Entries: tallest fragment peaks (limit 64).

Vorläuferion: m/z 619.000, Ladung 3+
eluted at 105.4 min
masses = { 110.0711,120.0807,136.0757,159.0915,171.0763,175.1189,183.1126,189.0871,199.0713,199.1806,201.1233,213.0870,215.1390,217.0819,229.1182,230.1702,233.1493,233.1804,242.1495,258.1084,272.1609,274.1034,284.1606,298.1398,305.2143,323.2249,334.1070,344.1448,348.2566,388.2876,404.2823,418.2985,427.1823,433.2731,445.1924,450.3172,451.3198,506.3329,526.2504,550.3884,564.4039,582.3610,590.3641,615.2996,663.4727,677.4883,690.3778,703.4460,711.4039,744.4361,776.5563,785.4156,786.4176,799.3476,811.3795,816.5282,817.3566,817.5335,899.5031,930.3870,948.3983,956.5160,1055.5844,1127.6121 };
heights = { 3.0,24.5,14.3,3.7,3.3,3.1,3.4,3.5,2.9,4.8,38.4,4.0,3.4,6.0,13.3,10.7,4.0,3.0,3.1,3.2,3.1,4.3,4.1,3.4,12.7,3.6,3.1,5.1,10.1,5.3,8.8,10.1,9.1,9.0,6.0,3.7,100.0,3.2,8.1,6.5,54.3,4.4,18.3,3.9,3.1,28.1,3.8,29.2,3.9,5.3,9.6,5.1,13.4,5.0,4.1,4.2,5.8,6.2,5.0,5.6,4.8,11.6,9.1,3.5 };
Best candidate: DLDTVASDMMVLLK(+304.21)
P(correct): 99%
Lower-ranked matches: n/a
Modified residues: a TMTpro tag on K14
Formula: C74[13C]7H140N16[15N]2O26S2
Monoisotopic mass: 1853.9803 Da
Explained intensity: 53%
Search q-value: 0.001
Measured neutral mass: 1853.978 Da
Annotated peaks:
| m/z | ion |
|---|---|
| 189.0871 | int DT-28 |
| 199.0713 | int DT-18 |
| 201.1233 | a2 |
| 217.0819 | int DT |
| 229.1182 | b2 |
| 272.1609 | int TVA |
| 274.1034 | int ASD |
| 305.2143 | tag ion |
| 334.1070 | int SDM |
| 344.1448 | b3 |
| 427.1823 | b4-18 |
| 445.1924 | b4 |
| 451.3198 | y1 |
| 526.2504 | b5-18 |
| 564.4039 | y2 |
| 615.2996 | b6 |
| 677.4883 | y3 |
| 776.5563 | y4 |
| 799.3476 | b8-18 |
| 817.3566 | b8 |
| 930.3870 | b9-18 |
| 948.3983 | b9 |

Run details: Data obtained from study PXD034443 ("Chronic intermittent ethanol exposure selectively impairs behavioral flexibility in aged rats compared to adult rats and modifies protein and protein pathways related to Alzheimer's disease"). The sample was obtained from Rattus norvegicus. The sample: material: hippocampus; time: young adult (8 weeks old at start); tmt mix: ethanol gavage and water gavage rats; fraction: 23. The proteins underwent trypsin digestion. Spectra from Q Exactive HF.